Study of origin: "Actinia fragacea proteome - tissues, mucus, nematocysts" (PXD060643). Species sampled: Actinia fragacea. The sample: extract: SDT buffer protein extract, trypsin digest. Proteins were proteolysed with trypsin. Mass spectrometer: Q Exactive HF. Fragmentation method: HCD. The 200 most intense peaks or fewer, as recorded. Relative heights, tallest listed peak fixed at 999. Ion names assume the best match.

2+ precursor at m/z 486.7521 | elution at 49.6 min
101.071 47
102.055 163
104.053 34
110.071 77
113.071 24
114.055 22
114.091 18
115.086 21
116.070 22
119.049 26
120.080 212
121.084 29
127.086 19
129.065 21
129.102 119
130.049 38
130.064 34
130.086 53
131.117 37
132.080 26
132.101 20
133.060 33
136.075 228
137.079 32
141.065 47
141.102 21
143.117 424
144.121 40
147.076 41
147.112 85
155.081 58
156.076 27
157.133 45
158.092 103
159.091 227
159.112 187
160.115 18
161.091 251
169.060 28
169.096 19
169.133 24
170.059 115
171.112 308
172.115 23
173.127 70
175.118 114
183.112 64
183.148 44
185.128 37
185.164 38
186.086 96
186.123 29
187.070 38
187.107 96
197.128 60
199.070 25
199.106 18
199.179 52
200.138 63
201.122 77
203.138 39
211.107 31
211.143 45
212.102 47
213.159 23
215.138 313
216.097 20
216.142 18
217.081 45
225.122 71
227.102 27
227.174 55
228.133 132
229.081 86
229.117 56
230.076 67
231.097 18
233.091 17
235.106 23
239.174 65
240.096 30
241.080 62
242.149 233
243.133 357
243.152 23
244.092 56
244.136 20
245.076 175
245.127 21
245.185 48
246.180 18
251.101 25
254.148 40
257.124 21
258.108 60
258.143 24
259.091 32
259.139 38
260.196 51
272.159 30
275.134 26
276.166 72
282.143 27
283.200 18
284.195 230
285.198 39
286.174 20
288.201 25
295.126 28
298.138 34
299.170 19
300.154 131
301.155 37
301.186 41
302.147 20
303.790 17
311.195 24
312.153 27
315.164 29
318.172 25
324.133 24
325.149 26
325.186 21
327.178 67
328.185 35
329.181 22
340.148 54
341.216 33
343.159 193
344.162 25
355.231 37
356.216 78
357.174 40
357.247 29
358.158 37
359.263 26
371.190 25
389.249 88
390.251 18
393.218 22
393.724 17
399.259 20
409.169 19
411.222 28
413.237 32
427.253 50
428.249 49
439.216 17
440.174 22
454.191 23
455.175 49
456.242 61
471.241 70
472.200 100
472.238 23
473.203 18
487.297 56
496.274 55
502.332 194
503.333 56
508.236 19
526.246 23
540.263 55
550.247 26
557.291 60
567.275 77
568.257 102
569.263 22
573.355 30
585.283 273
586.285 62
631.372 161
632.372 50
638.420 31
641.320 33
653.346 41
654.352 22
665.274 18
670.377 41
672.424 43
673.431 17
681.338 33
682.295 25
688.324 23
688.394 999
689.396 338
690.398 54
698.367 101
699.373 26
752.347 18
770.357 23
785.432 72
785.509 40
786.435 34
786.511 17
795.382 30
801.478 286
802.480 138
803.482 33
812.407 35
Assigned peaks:
161.09	y2 +AA
275.13	y3 +N
243.13	b2 +IE
356.22	b3 +L
471.24	b4 +D
585.28	b5 +N
698.37	b6 +L
812.41	b7 +N
257.12	y3-H2O
258.11	y3-NH3
371.19	y4-NH3
225.12	b2-H2O
567.28	b5-H2O
568.26	b5-NH3
681.34	b6-NH3
795.38	b7-NH3
215.14	a2
557.29	a5
670.38	a6
102.06	Imm-E
216.14	a2+i
244.14	b2+i
569.26	b5-NH3+i
586.29	b5+i
699.37	b6+i
Best hit: IELDNLNAA
Chance of being right: 99%
Next best: -
Molecular formula: C41H69N11O16 | Precursor error: -2.8 ppm | Intensity explained: 18% | Source protein: Major antigen-like (LOC116302485, A0A6P8ILG1) | Position in protein: 1109-1117 | Observed mass: 971.490 Da | Peptide ends: one end was not made by the enzyme | Residues whose order the peaks leave open: I1-E2